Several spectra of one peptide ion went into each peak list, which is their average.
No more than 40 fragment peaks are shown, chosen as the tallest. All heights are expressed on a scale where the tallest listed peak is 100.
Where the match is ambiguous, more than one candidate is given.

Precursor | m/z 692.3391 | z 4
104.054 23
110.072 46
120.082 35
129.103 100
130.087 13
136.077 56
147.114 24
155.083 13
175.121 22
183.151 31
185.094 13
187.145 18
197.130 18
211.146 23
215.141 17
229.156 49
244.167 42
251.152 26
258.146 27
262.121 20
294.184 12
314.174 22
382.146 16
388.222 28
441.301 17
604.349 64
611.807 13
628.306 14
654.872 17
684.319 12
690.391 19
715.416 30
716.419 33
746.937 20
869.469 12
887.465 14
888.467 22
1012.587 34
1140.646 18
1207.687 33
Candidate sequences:
1. YKFNMPSSEAIYLHDTPNHNLFK, 90%
Matched intensity: 37% | Cleavages seen: 6 of 22 | Protein match: Probable L,D-transpeptidase YcbB (ycbB, P22525) | Position in protein: 496-518 | Order not shown by the fragments: Y1-M5, P6-L13, H14-T16, N18-L21
Annotation:
ion	m/z
imm(M)	104.054
imm(H)	110.072
imm(F)	120.082
y1-H2O	129.103
y1-NH3	130.087
imm(Y)	136.077
y1	147.114
y6+++	258.146
y2	294.184
int. EAI	314.174
y10++	611.807
b5	684.319
y7	869.469

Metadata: The sample was taken from Escherichia coli. The peptide ions were fragmented by HCD.